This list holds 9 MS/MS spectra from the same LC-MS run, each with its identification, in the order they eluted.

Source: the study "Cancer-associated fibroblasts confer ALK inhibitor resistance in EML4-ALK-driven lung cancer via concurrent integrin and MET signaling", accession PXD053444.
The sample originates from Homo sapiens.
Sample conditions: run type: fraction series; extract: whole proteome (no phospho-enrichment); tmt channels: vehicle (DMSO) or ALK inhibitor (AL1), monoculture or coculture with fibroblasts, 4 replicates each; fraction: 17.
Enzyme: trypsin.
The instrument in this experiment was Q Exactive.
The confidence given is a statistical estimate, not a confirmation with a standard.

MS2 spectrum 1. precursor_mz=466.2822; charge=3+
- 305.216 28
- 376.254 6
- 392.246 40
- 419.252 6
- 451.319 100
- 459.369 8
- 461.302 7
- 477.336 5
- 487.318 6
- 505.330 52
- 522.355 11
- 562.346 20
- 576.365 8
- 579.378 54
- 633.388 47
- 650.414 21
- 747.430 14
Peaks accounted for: 305.216: whole tag, 392.246: b(1), 451.319: y(1), 477.336: a(2), 487.318: b(2)-H2O, 505.330: b(2), 562.346: y(2)-NH3, 579.378: y(2), 633.388: b(3), 650.414: y(3), 747.430: b(4)
Likeliest peptide: (tmtpro)-SLQNAQK(tmtpro) 0.90
Error: -6.0 ppm
Backbone bonds with an ion: 6 of 6
Protein's organism: Homo sapiens

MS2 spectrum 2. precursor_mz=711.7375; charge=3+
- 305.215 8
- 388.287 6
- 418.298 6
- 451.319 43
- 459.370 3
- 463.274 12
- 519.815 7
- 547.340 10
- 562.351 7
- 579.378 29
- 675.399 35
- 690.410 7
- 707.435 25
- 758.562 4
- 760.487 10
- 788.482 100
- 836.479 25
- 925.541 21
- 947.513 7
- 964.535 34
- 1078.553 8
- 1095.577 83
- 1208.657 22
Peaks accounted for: 305.215: whole tag, 418.298: b(1), 451.319: y(1), 463.274: b(5)^2, 519.815: b(6)^2, 547.340: b(2), 562.351: y(2)-NH3, 579.378: y(2), 675.399: b(3), 690.410: y(3)-NH3, 707.435: y(3), 760.487: a(4), 788.482: b(4), 836.479: y(4), 925.541: b(5), 947.513: y(5)-NH3, 964.535: y(5), 1078.553: y(6)-NH3, 1095.577: y(6), 1208.657: y(7)
Likeliest peptide: (tmtpro)-LEQLHIMQEQQK(tmtpro) 0.99
Error: -0.1 ppm
Backbone bonds with an ion: 11 of 11
Protein's organism: Homo sapiens

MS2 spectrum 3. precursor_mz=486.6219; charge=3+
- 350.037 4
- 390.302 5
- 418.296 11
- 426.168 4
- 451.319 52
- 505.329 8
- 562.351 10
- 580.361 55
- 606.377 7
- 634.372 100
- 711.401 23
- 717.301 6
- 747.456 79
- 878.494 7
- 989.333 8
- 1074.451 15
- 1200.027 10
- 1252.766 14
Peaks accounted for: 390.302: a(1), 418.296: b(1), 451.319: y(1), 505.329: b(2), 562.351: y(2)-H2O, 580.361: y(2), 606.377: a(3), 634.372: b(3), 711.401: y(3), 747.456: b(4), 878.494: b(5)
Likeliest peptide: (tmtpro)-LSEIMEK(tmtpro) 0.98
Error: -1.2 ppm
Backbone bonds with an ion: 6 of 6
Protein's organism: Homo sapiens

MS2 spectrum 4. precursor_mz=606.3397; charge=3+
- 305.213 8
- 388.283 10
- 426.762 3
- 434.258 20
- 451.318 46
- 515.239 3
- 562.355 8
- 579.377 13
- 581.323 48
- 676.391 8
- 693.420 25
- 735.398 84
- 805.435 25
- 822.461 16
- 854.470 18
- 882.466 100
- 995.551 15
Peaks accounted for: 305.213: whole tag, 434.258: b(1), 451.318: y(1), 562.355: y(2)-NH3, 579.377: y(2), 581.323: b(2), 676.391: y(3)-NH3, 693.420: y(3), 735.398: b(4), 805.435: y(4)-NH3, 822.461: y(4), 854.470: a(5), 882.466: b(5), 995.551: b(6)
Likeliest peptide: (tmtpro)-EFPGFLENQK(tmtpro) 0.99
Error: -2.4 ppm
Backbone bonds with an ion: 8 of 9
Protein's organism: Homo sapiens

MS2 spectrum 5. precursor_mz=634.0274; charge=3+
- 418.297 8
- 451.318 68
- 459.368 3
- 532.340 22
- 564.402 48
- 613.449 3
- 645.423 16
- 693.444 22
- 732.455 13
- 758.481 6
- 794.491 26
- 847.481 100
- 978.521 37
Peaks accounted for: 418.297: b(1), 451.318: y(1), 532.340: b(2), 564.402: y(2), 645.423: b(3), 693.444: y(3), 732.455: b(4), 794.491: y(4), 847.481: b(5), 978.521: b(6)
Likeliest peptide: (tmtpro)-INLSDMQTEIK(tmtpro) 0.99
Error: -1.5 ppm
Backbone bonds with an ion: 10 of 10
Protein's organism: Homo sapiens

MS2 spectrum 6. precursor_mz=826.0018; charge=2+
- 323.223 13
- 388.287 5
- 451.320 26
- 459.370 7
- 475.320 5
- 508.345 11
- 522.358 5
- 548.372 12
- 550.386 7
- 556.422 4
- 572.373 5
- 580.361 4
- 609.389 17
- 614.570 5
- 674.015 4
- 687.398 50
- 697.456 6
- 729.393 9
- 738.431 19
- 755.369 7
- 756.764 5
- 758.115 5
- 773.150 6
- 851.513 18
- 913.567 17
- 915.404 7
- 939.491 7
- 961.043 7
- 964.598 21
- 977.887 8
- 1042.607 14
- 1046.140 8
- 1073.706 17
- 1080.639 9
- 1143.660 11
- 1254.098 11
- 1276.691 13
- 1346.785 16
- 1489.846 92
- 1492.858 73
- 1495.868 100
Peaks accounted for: 451.320: y(1), 508.345: y(2), 572.373: b(3), 609.389: y(3), 687.398: b(4), 738.431: y(4), 851.513: y(5), 913.567: b(6), 964.598: y(6), 1042.607: b(7), 1143.660: b(8)
Likeliest peptide: (tmtpro)-GPLDLIETGK(tmtpro) 0.99
Error: +2.5 ppm
Backbone bonds with an ion: 7 of 9
Protein's organism: Homo sapiens

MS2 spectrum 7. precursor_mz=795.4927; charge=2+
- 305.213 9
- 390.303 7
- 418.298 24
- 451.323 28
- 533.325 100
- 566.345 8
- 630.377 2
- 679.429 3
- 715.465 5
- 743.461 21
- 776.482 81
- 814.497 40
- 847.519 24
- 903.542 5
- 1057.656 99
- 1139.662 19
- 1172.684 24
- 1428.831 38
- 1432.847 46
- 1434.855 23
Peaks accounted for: 305.213: whole tag, 390.303: a(1), 418.298: b(1), 451.323: y(1), 533.325: b(2), 566.345: y(2), 630.377: b(3), 679.429: y(3), 715.465: a(4), 743.461: b(4), 776.482: y(4), 814.497: b(5), 847.519: y(5), 1057.656: y(7), 1139.662: b(8), 1172.684: y(8)
Likeliest peptide: (tmtpro)-IDPLAPLDK(tmtpro) 0.99
Error: +1.5 ppm
Backbone bonds with an ion: 8 of 8
Protein's organism: Homo sapiens

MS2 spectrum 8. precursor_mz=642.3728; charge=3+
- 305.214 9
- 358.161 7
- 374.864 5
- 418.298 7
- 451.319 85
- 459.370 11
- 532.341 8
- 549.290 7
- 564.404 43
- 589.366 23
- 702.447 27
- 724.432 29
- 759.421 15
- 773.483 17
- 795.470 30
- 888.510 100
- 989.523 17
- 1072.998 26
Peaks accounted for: 305.214: whole tag, 358.161: internal DLE, 418.298: b(1), 451.319: y(1), 532.341: b(2), 564.404: y(2), 589.366: b(3), 702.447: b(4), 724.432: y(3), 773.483: b(5), 795.470: y(4), 888.510: b(6)
Likeliest peptide: (tmtpro)-LNGLADLEAC(cam)IK(tmtpro) 0.99
Error: +0.9 ppm
Backbone bonds with an ion: 10 of 11
Protein's organism: Homo sapiens

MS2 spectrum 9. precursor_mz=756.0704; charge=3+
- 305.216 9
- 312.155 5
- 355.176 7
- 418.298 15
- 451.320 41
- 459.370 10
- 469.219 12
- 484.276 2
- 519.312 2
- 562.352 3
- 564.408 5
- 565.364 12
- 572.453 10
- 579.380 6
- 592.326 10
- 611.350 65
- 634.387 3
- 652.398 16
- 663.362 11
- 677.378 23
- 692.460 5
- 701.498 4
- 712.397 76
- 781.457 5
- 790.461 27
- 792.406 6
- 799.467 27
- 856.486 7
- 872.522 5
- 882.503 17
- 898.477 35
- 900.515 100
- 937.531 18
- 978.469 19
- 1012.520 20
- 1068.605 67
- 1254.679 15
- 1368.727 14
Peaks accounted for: 305.216: whole tag, 355.176: internal PAW, 418.298: b(1), 451.320: y(1), 469.219: internal PAWN, 565.364: b(2), 611.350: y(2), 634.387: b(3)-H2O, 652.398: b(3), 712.397: y(3), 781.457: b(4)-H2O, 799.467: b(4), 872.522: a(5), 882.503: b(5)-H2O, 898.477: y(4), 900.515: b(5), 1012.520: y(5), 1068.605: b(7), 1254.679: b(8), 1368.727: b(9)
Likeliest peptide: (tmtpro)-LFSFTPAWNWTC(cam)K(tmtpro) 0.99
Error: -0.4 ppm
Backbone bonds with an ion: 11 of 12
Protein's organism: Homo sapiens